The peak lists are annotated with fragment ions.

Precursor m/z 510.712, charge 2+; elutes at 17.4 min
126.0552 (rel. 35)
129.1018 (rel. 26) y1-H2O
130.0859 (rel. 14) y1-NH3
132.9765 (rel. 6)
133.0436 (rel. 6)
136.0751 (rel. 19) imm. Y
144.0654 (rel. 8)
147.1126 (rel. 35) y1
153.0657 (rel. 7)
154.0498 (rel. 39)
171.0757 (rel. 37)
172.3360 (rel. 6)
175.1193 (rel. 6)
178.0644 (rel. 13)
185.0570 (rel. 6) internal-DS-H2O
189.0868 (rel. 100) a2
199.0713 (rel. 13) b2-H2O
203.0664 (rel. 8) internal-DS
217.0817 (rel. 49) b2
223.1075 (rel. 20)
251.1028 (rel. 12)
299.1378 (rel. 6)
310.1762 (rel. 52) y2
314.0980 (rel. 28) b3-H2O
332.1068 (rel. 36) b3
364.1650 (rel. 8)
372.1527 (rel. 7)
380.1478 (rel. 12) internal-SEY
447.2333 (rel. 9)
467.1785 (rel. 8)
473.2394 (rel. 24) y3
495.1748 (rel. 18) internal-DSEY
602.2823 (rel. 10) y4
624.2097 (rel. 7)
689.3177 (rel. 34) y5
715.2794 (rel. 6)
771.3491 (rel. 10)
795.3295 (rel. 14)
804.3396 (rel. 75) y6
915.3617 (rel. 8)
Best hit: SEDSEYYK (prob. 99%)
Mods: none
Formula: C44H61N9O19
Theoretical neutral mass: 1019.4084 Da
Source protein: Calsequestrin-2 (CASQ2, O14958)
Organism: Homo sapiens
Stretches of unproven order: S1-E2

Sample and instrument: Peptides were generated by digestion with trypsin. Peptides were fragmented with HCD and the spectra were recorded on Q Exactive HF.